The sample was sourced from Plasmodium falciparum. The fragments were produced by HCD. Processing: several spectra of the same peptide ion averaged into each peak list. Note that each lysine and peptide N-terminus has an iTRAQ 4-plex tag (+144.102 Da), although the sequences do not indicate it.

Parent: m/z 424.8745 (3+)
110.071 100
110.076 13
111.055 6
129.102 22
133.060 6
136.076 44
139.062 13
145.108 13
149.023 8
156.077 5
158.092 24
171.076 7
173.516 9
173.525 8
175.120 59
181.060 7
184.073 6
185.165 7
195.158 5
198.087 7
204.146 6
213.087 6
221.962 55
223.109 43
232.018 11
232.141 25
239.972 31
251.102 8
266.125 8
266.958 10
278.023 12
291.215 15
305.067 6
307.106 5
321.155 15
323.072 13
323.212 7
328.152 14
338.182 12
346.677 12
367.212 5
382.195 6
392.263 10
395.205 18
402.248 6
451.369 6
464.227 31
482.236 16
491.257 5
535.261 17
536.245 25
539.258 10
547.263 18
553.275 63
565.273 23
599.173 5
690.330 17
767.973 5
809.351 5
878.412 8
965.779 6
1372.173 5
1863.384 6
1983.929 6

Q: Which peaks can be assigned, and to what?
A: 110.07 is immonium H, 553.28 is y(4), 175.12 is y(1), 136.08 is immonium Y, 223.11 is internal YS-CO, 464.23 is b(3)-H2O, 232.14 is b(1), 536.25 is y(4)-NH3, 158.09 is y(1)-NH3, 565.27 is b(4)-H2O, 395.21 is b(2), 535.26 is y(4)-H2O, 690.33 is y(5), 482.24 is b(3), 321.16 is y(2)-NH3, 145.11 is whole tag, 338.18 is y(2), 266.13 is internal HQ, 878.41 is y(7), 251.10 is internal YS, 204.15 is a(1), 367.21 is a(2)

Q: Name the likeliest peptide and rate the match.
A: SYSTHQSYR - confident, 99%

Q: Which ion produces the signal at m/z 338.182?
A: At m/z 338.182: y(2), corresponding to the last 2 residues (YR), charge 1+.

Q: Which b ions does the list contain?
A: b1, b2 and b3.